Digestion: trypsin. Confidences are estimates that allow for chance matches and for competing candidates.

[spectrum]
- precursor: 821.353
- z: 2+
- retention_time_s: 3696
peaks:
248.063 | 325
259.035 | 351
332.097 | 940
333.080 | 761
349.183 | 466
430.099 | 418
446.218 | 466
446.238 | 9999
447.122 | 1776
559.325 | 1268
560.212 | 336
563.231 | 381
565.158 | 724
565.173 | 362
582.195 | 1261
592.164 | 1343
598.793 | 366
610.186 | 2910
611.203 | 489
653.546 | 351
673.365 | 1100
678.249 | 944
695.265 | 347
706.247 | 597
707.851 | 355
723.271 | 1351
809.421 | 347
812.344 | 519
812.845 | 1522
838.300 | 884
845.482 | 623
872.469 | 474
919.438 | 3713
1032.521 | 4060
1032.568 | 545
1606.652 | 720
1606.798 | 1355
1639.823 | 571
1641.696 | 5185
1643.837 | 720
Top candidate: DC(cam)GNYLDMNLPMAK
Estimated confidence: very high
Close rivals: nothing close
Modified residues: carbamidomethylation on C2 | Elemental formula: C68H108N18O23S3 | Monoisotopic mass: 1640.6997 Da | Explained intensity: 76% | Backbone bonds with an ion: 9 of 13 | Neutral mass: 1640.691 Da | Order not fixed by the main ion series: D1-G3, M12-K14
Annotated peaks:
446.238	y4
1641.696	precursor
1032.521	y9
919.438	y8
610.186	b5
447.122	b4
812.845	precursor-NH3²⁺
723.271	b6
559.325	y5
582.195	a5
673.365	y6
332.097	int. C(cam)GN
838.300	b7
333.080	b3
706.247	b6-NH3
812.344	precursor-H2O²⁺
349.183	y3
430.099	b4-NH3
248.063	a2